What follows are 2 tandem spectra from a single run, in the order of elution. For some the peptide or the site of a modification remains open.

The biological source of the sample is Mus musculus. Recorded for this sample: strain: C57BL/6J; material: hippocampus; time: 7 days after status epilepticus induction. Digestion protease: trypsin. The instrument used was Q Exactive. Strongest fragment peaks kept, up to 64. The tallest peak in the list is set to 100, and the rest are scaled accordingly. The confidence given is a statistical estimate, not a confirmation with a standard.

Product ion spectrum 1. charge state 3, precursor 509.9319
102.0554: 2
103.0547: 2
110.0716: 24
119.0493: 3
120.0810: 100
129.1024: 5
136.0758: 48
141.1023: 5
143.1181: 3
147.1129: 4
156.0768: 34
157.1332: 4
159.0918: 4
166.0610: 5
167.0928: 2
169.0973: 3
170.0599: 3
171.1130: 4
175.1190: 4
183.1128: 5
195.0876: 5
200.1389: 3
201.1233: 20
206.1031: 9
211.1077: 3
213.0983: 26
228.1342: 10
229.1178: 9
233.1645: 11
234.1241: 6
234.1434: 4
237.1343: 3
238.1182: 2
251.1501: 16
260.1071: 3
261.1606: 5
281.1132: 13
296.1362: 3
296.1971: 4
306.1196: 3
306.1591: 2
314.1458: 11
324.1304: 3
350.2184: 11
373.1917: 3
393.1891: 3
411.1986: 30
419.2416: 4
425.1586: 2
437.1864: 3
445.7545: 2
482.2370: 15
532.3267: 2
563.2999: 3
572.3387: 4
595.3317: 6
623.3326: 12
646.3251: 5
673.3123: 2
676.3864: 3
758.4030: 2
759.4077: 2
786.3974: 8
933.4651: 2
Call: unassigned

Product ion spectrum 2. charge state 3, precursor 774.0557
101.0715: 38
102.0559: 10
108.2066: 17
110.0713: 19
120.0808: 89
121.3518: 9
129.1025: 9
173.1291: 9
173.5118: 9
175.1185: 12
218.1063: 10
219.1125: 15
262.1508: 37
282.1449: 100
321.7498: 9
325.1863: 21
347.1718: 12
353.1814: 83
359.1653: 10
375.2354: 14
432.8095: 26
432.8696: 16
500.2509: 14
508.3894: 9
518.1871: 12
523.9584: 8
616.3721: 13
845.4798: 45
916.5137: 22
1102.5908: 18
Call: unknown